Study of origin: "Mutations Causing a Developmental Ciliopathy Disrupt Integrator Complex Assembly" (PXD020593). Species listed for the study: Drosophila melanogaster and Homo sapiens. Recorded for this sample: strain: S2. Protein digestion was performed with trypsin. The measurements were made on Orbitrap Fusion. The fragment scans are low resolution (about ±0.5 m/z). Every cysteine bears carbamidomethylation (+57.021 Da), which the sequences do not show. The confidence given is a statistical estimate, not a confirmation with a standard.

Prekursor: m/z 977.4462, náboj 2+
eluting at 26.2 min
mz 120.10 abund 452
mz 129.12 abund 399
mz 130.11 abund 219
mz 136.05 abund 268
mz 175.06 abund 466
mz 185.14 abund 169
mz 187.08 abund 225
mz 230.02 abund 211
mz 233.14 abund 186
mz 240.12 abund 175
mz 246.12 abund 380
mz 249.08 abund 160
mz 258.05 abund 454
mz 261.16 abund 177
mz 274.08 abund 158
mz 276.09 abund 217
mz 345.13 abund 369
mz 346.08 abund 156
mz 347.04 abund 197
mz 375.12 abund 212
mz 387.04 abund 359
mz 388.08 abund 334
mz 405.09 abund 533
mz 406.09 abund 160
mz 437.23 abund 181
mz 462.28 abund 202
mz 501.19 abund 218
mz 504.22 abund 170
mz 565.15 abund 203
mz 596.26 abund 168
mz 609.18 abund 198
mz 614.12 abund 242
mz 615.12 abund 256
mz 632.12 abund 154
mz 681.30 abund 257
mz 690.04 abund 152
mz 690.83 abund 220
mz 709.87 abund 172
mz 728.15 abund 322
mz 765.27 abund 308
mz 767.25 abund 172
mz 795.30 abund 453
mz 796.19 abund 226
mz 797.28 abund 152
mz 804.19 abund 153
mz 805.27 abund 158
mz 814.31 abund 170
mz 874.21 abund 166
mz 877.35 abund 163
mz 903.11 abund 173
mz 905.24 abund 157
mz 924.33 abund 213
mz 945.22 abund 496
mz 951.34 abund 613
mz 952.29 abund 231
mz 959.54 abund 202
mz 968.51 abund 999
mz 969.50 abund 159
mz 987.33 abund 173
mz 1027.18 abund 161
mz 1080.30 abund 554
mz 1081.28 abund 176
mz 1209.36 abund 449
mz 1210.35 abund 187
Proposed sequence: QEFINLEEGEAEQFDR
Confidence in the match: almost certain, 99%
Modified residues: none
Chemical formula: C84H124N22O32
Calculated monoisotopic mass: 1952.8752 Da
Cleavages seen: 10 of 15
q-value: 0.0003
Order not fixed by the main ion series: Q1-E2, I4-N5, G9-E10, A11-E12, F14-D15
Interpreted peaks:
y1	175.06
y3	437.23
y4	565.15
y6	765.27
y8	951.34
y9	1080.30
y10	1209.36
b2	258.05
b3	405.09
b5	632.12
b7	874.21
y7-NH3	877.35
b2-H2O	240.12
b3-H2O	387.04
b4-NH3	501.19
b5-NH3	615.12
a2	230.02
precursor-H2O++	968.51
immonium F	120.10
b3 iso1	406.09
y8 iso1	952.29
y9 iso1	1081.28
y10 iso1	1210.35